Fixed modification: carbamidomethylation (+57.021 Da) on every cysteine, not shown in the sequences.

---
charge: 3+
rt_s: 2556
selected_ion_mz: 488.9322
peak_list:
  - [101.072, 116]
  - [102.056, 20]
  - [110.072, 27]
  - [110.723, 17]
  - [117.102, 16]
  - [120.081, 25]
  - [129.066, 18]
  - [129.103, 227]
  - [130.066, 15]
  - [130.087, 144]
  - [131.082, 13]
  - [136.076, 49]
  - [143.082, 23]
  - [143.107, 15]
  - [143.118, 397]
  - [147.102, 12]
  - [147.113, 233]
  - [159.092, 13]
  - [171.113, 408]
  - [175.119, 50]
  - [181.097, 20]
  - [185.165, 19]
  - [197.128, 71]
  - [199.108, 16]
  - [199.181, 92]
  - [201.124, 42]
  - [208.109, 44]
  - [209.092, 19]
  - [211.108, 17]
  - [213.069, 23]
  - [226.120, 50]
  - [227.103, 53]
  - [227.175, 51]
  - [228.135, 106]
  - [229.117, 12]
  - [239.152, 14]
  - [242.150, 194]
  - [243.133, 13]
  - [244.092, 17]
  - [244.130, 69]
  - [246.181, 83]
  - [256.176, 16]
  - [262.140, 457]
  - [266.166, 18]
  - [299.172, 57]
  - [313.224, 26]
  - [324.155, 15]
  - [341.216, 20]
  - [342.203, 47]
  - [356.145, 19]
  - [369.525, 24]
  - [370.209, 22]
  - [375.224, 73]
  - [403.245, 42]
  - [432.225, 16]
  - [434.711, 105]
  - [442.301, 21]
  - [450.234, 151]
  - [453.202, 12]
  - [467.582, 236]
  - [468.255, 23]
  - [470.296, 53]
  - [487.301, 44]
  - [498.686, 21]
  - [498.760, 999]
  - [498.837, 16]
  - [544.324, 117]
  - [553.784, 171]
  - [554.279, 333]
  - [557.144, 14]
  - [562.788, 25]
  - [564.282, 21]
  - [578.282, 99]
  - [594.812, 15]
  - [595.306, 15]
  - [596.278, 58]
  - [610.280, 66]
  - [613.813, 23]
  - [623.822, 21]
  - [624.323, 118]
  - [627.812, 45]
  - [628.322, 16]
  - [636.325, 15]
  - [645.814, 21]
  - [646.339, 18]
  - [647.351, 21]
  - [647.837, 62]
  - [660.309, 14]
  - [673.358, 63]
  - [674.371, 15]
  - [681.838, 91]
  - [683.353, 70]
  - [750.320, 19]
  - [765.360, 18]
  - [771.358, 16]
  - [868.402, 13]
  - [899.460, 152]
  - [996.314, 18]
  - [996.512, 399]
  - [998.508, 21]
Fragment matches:
y1: 147.113
y4: 487.301
y5: 544.324
y6: 673.358
y8: 899.460
y8²⁺: 450.234
y9: 996.512
y9²⁺: 498.760
y10²⁺: 562.788
y12²⁺: 647.837
y13²⁺: 683.353
b2: 171.113
b3: 242.150
b4: 341.216
y1-H2O: 129.103
y1-NH3: 130.087
y10-H2O²⁺: 553.784
y10-NH3²⁺: 554.279
a2: 143.118
a4: 313.224
int AA: 143.082
int PE-CO: 199.108
int PE-H2O: 209.092
int QP: 226.120
int PE: 227.103
int VQ: 228.135
int AVQ: 299.172
int PPE: 324.155
int PEE: 356.145
int AAVQ: 370.209
int PPEE: 453.202
immonium Q: 101.072
immonium E: 102.056
Sequence: VAAVQPPEEGPSRK (99%)
Molecular formula: C63H105N19O21
Monoisotopic mass: 1463.7732 Da
Matched intensity: 63%
Bond coverage: 10 of 13
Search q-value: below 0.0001
Protein: Eukaryotic translation initiation factor 4B (Eif4b, Q8BGD9)
Residues: 512-525
Protein's organism: Mus musculus

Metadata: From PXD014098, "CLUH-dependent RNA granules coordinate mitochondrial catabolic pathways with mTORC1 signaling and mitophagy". The sample analysed here came from Mus musculus. Conditions of this sample: material: primary hepatocytes; genotype: liver-specific Cluh knockout. Protease for the digest: trypsin. Run on Q Exactive, fragmented with HCD.